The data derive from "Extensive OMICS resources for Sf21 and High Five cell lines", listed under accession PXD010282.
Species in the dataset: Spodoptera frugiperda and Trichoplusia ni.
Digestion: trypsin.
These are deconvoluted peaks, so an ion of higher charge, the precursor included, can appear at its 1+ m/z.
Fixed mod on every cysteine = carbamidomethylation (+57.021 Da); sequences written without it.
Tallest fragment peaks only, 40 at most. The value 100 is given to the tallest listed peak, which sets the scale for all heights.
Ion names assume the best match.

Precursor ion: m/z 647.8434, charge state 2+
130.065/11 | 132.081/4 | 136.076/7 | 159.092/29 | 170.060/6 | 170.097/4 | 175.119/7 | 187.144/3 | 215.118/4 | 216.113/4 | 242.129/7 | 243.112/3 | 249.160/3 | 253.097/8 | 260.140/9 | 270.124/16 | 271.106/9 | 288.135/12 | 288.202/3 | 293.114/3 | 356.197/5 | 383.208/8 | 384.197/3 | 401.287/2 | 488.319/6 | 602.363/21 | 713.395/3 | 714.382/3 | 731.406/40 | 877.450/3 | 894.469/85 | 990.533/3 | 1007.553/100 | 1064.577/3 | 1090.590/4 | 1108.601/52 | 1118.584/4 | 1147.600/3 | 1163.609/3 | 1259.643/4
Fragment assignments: 136.076 is Y immonium | 159.092 is W immonium | 175.119 is y1 | 260.140 is a2 | 270.124 is b2-H2O | 288.135 is b2 | 288.202 is y2 | 293.114 is internal-YE | 383.208 is b3-H2O | 401.287 is y3 | 488.319 is y4 | 602.363 is y5 | 713.395 is y6-H2O | 714.382 is y6-NH3 | 731.406 is y6 | 877.450 is y7-NH3 | 894.469 is y7 | 990.533 is y8-NH3 | 1007.553 is y8 | 1090.590 is y9-H2O | 1108.601 is y9
Likeliest peptide: WTLYENSLIR (prob. 99%)
Modified residues: none | Formula: C60H91N15O17 | Bonds covered: 9 of 9 | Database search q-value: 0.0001 | Residues the ladder does not order: none